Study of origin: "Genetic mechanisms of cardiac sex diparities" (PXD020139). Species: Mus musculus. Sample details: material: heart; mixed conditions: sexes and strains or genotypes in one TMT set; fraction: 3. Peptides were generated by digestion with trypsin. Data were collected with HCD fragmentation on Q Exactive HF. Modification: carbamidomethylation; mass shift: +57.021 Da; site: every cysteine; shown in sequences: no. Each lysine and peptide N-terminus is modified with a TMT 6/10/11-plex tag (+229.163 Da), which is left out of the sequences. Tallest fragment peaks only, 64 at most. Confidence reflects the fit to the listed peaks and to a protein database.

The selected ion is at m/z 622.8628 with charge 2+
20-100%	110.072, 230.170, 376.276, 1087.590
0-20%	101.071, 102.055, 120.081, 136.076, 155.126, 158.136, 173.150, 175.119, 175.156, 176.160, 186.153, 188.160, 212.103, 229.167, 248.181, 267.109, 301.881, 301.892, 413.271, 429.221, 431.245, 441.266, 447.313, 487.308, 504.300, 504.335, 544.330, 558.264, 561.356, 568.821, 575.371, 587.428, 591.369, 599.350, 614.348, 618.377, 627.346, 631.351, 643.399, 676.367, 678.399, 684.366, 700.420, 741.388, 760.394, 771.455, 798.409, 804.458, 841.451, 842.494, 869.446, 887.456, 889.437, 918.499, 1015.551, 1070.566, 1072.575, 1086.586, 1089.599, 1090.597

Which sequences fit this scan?
1. PNWGGGAK - 0.99

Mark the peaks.
376.276 = y1 +K, 447.313 = y2 +A, 504.335 = y3 +G, 561.356 = y4 +G, 618.377 = y5 +G, 804.458 = y6 +W, 918.499 = y7 +N, 441.266 = b2 +PN, 627.346 = b3 +W, 684.366 = b4 +G, 741.388 = b5 +G, 798.409 = b6 +G, 869.446 = b7 +A, 487.308 = y3-17, 544.330 = y4-17, 413.271 = a2, 599.350 = a3, 841.451 = a7, 614.348 = p-17^2+, 230.170 = whole tag

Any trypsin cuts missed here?
There are none.

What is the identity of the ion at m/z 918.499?
Assignment for m/z 918.499: y7, i.e. the last 7 residues (NWGGGAK), charge 1+.